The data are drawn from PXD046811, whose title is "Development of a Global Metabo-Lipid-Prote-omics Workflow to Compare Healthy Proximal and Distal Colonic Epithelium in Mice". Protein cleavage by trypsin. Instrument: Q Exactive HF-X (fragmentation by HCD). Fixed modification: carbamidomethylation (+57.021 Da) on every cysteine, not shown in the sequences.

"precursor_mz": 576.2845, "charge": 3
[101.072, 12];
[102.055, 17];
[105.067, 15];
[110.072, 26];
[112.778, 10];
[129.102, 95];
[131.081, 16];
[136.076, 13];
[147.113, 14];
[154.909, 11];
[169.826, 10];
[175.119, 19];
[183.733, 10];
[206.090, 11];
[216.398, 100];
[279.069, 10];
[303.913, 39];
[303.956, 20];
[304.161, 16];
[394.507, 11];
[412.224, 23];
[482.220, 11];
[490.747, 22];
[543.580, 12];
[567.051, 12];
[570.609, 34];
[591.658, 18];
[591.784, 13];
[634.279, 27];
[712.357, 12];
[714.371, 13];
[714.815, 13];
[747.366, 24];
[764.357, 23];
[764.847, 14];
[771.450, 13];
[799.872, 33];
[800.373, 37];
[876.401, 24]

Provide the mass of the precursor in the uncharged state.
1725.832 Da, from (m/z − 1.00728) × 3.

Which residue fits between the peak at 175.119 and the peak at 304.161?
The gap comes to 129.042. The residue that fits is glutamate (E), residue mass 129.043.

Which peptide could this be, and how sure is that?
KAVTEQGHELSNEER
Confidence: 99%

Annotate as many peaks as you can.
175.12: y1 +R; 304.16: y2 +E; 634.28: y5 +SNE; 747.37: y6 +L; 876.40: y7 +E; 714.82: y12 2+; 764.36: y13 2+ +V; 799.87: y14 2+ +A; 714.37: b7; 490.75: b9 2+ +HE; 712.36: b13 2+; 570.61: precursor-NH3 3+; 101.07: imm. Q; 102.06: imm. E; 110.07: imm. H; 800.37: y14 2+ 13C

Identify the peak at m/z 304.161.
m/z 304.161 is identified as y2, representing the last 2 residues (ER), charge 1+.

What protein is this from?
14-3-3 protein beta/alpha (Ywhab, Q9CQV8), residues 29 to 43.